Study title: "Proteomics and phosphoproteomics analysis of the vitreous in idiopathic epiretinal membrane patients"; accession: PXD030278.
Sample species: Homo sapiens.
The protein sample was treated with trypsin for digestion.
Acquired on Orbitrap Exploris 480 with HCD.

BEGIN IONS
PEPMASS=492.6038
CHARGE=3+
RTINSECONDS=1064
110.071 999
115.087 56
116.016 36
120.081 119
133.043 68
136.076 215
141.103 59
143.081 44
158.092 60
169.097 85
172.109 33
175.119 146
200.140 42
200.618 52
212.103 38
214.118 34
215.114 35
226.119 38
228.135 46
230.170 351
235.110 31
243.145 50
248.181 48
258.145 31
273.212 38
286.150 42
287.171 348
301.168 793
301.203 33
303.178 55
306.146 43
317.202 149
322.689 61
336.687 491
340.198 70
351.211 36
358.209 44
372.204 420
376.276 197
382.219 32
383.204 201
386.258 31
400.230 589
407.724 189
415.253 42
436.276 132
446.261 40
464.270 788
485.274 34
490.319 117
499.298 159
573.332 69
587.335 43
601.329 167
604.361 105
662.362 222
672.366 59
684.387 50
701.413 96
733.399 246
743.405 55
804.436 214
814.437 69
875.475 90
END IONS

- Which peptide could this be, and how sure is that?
  [+229.1629]-SFHAAAYVPAGR
Conf.: 99%

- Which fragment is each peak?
  H immonium = 110.07, int AA-CO = 115.09, F immonium = 120.08, Y immonium = 136.08, int PA-CO = 141.10, int AA = 143.08, y1-NH3 = 158.09, int PA = 169.10, y1 = 175.12, y4^2 = 200.62, int AAA = 214.12, y2-NH3 = 215.11, int PAG = 226.12, whole tag = 230.17, int AY = 235.11, y3-NH3 = 286.15, b3^2 = 301.17, y3 = 303.18, int AAY = 306.15, b1 = 317.20, b4^2 = 336.69, b5^2 = 372.20, y4-H2O = 382.22, y4-NH3 = 383.20, y4 = 400.23, b6^2 = 407.72, a2 = 436.28, b2-H2O = 446.26, b2 = 464.27, y5 = 499.30, a3 = 573.33, b3 = 601.33, y6 = 662.36, b4 = 672.37, y7 = 733.40, b5 = 743.41, y8 = 804.44, b6 = 814.44, y9 = 875.48

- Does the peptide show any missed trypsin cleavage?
  None.

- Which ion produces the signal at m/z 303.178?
  The peak at m/z 303.178 belongs to y3, i.e. the last 3 residues (AGR), charge 1+.

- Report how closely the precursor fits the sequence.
  Expected m/z 492.6034; deviation +0.8 ppm.